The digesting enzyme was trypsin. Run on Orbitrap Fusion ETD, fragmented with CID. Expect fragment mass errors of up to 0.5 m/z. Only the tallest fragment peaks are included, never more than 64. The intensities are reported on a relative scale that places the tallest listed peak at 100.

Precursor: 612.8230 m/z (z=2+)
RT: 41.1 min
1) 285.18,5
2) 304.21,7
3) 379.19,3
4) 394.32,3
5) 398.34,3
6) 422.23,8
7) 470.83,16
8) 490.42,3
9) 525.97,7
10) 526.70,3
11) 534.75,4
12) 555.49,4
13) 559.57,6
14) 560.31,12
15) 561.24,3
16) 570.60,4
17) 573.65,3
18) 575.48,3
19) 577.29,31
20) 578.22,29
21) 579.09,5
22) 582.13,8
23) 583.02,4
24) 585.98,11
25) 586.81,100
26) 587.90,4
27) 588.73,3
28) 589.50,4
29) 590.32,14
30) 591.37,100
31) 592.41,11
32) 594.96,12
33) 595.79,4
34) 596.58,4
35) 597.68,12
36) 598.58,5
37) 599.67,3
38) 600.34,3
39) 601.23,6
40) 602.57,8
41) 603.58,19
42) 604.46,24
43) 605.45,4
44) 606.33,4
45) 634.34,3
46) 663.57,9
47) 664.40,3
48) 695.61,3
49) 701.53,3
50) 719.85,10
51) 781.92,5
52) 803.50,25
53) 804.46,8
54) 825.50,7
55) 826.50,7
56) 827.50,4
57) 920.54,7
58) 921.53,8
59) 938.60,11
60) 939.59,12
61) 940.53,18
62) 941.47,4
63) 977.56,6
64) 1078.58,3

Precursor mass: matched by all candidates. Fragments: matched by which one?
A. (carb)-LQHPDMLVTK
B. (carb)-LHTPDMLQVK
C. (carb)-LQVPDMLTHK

The answer is A.

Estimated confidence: very likely, 85%
Marked peaks:
| m/z | ion |
|---|---|
| 285.18 | b2 |
| 394.32 | a3 |
| 422.23 | b3 |
| 470.83 | y8++ |
| 591.37 | y5 |
| 592.41 | y5 isotope |
| 634.34 | b5 |
| 803.50 | y7 |
| 804.46 | y7 isotope |
| 940.53 | y8 |
| 941.47 | y8 isotope |
| 977.56 | b8 |
| 1078.58 | b9 |